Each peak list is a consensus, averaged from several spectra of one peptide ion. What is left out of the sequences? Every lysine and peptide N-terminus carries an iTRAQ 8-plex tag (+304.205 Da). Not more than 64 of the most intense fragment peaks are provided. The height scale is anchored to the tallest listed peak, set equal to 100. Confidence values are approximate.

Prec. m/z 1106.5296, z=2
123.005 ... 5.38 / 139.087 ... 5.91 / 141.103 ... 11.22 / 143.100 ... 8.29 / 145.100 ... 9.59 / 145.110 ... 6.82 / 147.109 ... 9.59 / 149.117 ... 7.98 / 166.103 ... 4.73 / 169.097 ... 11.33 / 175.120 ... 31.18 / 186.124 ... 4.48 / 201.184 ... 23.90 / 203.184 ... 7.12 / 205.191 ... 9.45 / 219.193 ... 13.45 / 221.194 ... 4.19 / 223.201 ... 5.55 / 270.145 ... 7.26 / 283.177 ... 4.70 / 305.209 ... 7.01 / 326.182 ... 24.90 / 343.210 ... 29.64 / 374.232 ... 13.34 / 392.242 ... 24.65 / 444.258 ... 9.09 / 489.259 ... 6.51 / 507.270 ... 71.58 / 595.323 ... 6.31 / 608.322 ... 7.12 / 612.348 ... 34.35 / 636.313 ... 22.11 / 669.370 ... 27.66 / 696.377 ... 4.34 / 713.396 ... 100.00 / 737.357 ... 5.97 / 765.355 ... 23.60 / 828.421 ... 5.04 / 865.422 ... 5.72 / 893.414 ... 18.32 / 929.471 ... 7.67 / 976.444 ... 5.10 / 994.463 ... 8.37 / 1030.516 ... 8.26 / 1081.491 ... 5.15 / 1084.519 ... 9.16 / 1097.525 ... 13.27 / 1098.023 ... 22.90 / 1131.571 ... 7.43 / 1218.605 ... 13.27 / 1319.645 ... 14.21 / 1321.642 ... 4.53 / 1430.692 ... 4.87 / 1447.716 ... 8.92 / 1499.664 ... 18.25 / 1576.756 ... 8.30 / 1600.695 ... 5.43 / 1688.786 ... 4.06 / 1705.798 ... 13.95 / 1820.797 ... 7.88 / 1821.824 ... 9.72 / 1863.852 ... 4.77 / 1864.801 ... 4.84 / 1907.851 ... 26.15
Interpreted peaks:
141.10: internal PA-CO
169.10: internal PA
175.12: y1
270.15: internal TPA
305.21: intact tag
326.18: y3-NH3
343.21: y3
392.24: b1
444.26: y4
489.26: b2-H2O
507.27: b2
595.32: y6-NH3
608.32: a3
612.35: y6
636.31: b3
696.38: y7-NH3
713.40: y7
737.36: a4
765.36: b4
828.42: y8
865.42: a5
893.41: b5
929.47: y9
976.44: b6-H2O
994.46: b6
1030.52: y10
1081.49: b7
1097.53: parent-H2O^2+
1098.02: parent-NH3^2+
1131.57: y11
1218.61: y12
1319.65: y13
1430.69: y14-NH3
1447.72: y14
1499.66: b11
1576.76: y15
1600.70: b12
1688.79: y16-NH3
1705.80: y16
1820.80: y17
1821.82: y17 iso1
Possible sequences:
#1 SDEEQTSTTTDTPATPAR (prob. 99%)
Mods: only the fixed ones
Monoisotopic mass: 2211.0446 Da
Explained intensity: 75%
Protein: LPS-assembly lipoprotein LptE (lptE, P0ADC1)
Position in protein: 169-186
Taxon: Escherichia coli
Order not shown by the fragments: P13-A14, P16-A17

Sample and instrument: Species: Escherichia coli. Fragmentation mode: HCD.